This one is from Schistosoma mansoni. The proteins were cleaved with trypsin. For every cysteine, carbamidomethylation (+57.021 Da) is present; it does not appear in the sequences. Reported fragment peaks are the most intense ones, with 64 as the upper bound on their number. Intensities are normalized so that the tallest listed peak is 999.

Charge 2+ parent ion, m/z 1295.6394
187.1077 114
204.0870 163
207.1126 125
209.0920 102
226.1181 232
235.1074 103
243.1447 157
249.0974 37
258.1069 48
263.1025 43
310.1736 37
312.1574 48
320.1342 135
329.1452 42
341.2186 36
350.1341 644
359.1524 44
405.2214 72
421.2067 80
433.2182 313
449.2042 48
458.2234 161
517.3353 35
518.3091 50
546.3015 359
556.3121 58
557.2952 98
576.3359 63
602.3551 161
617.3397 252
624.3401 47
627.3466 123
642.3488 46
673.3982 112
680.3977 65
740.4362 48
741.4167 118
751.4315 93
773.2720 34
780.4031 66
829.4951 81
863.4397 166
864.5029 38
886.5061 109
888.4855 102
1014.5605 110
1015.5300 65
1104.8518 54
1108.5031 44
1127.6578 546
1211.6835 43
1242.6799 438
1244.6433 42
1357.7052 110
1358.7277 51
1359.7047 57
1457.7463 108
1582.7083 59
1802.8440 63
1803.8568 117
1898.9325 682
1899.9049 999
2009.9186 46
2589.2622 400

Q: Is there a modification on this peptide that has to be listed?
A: No modification to report.

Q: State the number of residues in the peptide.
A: A total of 25 residues.

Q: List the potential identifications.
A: SFDVNKPGCEVDDLQGGVAGGSILR
Probability: 90%

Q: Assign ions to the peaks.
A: 207.11: a2 | 235.11: b2 | 329.15: int DVN | 350.13: b3 | 421.21: a4 | 449.20: b4 | 602.36: y6 | 673.40: y7 | 829.50: y9 | 886.51: y10 | 1014.56: y11 | 1127.66: y12 | 1242.68: y13 | 1357.71: y14 | 1802.84: y18 | 1803.86: y18 M+1 | 1899.90: y19

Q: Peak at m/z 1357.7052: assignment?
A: Identity of m/z 1357.7052: y14 - the last 14 residues (DDLQGGVAGGSILR), charge 1+.

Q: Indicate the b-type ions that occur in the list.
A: b2, b3 and b4.

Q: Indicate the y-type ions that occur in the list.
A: y6, y7, y9, y10, y11, y12, y13, y14, y18 and y19.